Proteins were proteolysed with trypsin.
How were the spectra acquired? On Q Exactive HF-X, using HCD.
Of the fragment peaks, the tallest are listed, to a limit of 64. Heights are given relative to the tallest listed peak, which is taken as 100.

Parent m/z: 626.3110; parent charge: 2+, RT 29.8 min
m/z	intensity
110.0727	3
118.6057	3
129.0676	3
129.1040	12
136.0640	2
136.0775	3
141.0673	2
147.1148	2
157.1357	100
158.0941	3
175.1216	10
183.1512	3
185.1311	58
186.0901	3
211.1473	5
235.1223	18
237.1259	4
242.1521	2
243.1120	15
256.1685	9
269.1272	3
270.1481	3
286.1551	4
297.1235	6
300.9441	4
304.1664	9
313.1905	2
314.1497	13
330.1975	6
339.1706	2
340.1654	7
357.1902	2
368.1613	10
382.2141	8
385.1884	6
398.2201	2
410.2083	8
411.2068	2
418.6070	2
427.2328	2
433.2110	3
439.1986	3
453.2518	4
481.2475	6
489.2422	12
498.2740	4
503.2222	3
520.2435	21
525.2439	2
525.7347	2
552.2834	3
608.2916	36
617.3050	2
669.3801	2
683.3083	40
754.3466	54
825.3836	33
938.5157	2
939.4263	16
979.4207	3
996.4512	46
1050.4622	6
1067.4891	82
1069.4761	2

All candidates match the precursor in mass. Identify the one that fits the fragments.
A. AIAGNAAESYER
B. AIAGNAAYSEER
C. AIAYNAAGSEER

Option B, AIAGNAAYSEER. The matched b and y ions number 13 for A, 15 for B and 8 for C.

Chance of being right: 0.99
Peak annotations: 129.0676 is int(AG), 136.0775 is immonium Y, 157.1357 is a2, 158.0941 is y1-NH3, 175.1216 is y1, 185.1311 is b2, 186.0901 is int(NA), 242.1521 is int(IAG), 243.1120 is int(AGN), 256.1685 is b3, 286.1551 is y2-H2O, 304.1664 is y2, 313.1905 is b4, 314.1497 is int(AGNA), 410.2083 is b5-NH3, 427.2328 is b5, 433.2110 is y3, 481.2475 is b6-NH3, 498.2740 is b6, 520.2435 is y4, 525.2439 is y10-H2O++, 525.7347 is y10-NH3++, 552.2834 is b7-NH3, 617.3050 is precursor-H2O++, 683.3083 is y5, 754.3466 is y6, 825.3836 is y7, 939.4263 is y8, 979.4207 is y9-NH3, 996.4512 is y9, 1050.4622 is y10-NH3, 1067.4891 is y10